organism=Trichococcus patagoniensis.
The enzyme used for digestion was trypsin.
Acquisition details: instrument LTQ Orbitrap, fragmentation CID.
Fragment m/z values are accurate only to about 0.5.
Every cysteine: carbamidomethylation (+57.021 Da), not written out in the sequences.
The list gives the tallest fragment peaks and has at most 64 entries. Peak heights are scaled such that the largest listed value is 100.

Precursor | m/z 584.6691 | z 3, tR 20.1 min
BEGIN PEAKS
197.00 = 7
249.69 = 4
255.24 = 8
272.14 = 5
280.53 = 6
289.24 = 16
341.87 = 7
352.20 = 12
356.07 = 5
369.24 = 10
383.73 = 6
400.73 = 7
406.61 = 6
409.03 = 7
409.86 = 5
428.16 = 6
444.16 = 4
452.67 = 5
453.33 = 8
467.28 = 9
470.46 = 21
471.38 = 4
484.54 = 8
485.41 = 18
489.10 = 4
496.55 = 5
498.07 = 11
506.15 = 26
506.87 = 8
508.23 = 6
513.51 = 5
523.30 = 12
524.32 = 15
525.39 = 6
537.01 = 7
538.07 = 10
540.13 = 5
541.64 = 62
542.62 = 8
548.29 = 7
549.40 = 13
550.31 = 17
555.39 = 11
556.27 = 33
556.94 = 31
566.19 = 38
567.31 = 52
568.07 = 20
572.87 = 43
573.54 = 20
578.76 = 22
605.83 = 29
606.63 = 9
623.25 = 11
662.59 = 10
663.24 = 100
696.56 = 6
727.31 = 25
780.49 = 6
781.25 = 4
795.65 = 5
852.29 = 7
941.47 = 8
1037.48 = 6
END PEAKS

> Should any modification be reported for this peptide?
Negative.

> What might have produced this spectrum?
EGLKNVTAGANPVGIRR - near certain, 99%

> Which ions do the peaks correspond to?
b4 (428.16) | y3 (444.16) | y9++ (470.46) | y10++ (506.15) | b5-H2O (524.32) | b5-H2O M+1 (525.39) | y16+++ (541.64) | y11++ (556.27) | precursor-H2O+++ (578.76) | y12++ (605.83) | b6-H2O (623.25) | y13++ (663.24) | y14++ (727.31) | b10 (941.47)